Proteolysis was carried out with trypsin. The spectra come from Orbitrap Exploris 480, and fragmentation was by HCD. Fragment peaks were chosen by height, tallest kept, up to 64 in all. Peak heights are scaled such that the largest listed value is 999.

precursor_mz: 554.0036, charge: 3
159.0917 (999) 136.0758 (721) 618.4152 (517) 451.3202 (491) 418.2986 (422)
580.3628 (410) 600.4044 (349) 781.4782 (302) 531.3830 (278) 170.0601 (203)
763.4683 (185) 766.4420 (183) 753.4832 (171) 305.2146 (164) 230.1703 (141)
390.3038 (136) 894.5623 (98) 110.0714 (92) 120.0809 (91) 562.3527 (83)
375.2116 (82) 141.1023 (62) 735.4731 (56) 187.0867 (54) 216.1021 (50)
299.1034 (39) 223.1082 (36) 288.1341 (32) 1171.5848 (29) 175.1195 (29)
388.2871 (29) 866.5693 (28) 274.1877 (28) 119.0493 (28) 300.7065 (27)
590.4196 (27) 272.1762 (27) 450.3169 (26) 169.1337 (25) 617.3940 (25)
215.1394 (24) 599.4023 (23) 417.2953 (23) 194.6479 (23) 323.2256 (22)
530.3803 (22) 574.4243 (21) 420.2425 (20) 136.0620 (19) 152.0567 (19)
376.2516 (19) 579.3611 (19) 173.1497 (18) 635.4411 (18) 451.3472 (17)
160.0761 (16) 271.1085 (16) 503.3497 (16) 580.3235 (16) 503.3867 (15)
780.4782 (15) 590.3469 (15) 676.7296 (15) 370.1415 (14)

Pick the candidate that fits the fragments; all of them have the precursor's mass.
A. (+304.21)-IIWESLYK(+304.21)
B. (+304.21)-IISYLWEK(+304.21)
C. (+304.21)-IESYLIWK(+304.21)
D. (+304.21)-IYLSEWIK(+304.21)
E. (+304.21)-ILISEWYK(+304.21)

Option B: (+304.21)-IISYLWEK(+304.21). Series b and y, matched ions: 3 for A, 8 for B, 2 for C, 3 for D and 3 for E.

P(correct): 99%
Labelled peaks:
136.0758: imm. Y
159.0917: imm. W
305.2146: tag ion
375.2116: y3-NH3++
390.3038: a1
418.2986: b1
451.3202: y1
503.3867: a2
531.3830: b2
562.3527: y2-H2O
580.3628: y2
590.4196: a3
600.4044: b3-H2O
618.4152: b3
753.4832: a4
763.4683: b4-H2O
766.4420: y3
781.4782: b4
866.5693: a5
894.5623: b5